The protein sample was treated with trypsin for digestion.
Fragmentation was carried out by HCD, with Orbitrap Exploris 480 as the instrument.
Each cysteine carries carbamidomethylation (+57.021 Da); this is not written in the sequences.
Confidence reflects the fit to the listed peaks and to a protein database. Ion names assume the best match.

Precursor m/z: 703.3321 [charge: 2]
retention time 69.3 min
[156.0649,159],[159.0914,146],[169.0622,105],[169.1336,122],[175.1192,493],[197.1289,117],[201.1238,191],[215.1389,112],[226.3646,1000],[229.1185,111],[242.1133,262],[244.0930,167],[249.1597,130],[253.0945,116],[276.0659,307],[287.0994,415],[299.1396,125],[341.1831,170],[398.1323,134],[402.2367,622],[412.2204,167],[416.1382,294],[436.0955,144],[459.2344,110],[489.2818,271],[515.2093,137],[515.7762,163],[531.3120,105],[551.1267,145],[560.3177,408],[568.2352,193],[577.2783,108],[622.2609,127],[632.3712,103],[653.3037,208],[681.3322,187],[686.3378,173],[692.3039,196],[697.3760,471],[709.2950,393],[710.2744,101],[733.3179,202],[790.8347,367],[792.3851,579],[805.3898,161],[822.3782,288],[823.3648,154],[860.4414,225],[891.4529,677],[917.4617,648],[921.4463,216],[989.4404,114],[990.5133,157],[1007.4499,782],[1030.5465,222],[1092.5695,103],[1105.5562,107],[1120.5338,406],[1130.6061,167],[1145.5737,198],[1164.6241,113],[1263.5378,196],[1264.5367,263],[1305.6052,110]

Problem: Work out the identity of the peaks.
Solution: immonium W at 159.0914; b2-18 at 169.0622; y1 at 175.1192; b3 at 244.0930; b5-18 at 398.1323; b5 at 416.1382; b6 at 515.2093; y4 at 531.3120; y6 at 792.3851; y7 at 891.4529; y8 at 990.5133; y9 at 1105.5562

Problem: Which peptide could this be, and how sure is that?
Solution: (ac)-SGGGDVVCTGWLR (very high)

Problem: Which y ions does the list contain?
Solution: y1, y4, y6, y7, y8 and y9.

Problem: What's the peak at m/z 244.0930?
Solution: At m/z 244.0930: b3, corresponding to the first 3 residues (SGG), charge 1+.